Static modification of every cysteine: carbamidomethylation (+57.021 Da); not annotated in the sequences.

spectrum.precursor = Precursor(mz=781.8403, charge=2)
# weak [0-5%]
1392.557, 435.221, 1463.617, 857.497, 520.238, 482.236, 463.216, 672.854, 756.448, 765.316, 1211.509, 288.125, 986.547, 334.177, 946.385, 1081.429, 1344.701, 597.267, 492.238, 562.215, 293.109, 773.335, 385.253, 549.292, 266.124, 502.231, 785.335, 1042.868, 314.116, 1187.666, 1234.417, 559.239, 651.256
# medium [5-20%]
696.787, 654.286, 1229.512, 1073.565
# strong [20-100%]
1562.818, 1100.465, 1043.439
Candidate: VAYEGPYEGN(+0.98)GMFK
ID confidence: very strong
Modifications: deamidation on N10; Calculated monoisotopic mass: 1561.6759 Da; Precursor mass error: -6.3 ppm; Protein: NAD(P)-binding protein (PDIGIT_LOCUS2719, A0A9W4XR56); Location: 2-15; Neutral mass: 1561.666 Da; Order taken from the database: Y7-E8, G11-K14
Peak identities:
293.11 int. YE
334.18 b3
435.22 a4
463.22 b4
482.24 y4
492.24 a5
502.23 b5-H2O
520.24 b5
597.27 y5
654.29 y6
696.79 y12^2
765.32 y7-H2O
773.34 prec-NH3^2
946.39 y8
1043.44 y9
1081.43 b10
1100.47 y10
1211.51 y11-H2O
1229.51 y11
1392.56 y12
1463.62 y13

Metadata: The sample material stems from Periconia digitata. Experimental condition: strain: Y3 (CNCM I-4278); material: mycelium. Digestion enzyme: trypsin. Instrument = timsTOF Pro.